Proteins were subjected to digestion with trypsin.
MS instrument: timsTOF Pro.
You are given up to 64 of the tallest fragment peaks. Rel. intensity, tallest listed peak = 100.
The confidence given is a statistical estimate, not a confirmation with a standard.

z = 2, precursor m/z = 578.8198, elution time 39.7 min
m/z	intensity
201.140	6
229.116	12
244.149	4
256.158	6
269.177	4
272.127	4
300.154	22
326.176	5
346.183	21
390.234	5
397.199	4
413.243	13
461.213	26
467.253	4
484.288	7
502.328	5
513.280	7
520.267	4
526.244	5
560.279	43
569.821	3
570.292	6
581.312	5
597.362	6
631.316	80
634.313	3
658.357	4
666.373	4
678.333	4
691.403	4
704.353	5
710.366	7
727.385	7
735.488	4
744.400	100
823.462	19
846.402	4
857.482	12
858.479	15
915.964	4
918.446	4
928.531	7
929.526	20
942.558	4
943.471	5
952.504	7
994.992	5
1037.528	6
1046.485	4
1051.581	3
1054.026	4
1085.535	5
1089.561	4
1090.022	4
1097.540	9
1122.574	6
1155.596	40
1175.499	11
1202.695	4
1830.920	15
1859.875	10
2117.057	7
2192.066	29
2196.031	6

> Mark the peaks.
346.183 y3 +GNR; 461.213 y4 +D; 560.279 y5 +V; 631.316 y6 +A; 744.400 y7 +L; 857.482 y8 +I; 928.531 y9 +A; 229.116 b2 +DL; 300.154 b3 +A; 413.243 b4 +I; 597.362 b6 +LA; 272.127 y5-NH3++; 727.385 y7-NH3; 569.821 prec-H2O++

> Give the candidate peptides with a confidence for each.
DLAILAVDGNR
Probability correct: 99%
Other contenders: none

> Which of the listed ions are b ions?
b2, b3, b4 and b6.

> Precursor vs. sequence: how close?
Calculated m/z 578.8197 implies an error of +0.2 ppm.

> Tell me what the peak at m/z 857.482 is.
Peak m/z 857.482 -> y8: the last 8 residues (ILAVDGNR), charge 1+.

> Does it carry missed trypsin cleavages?
No.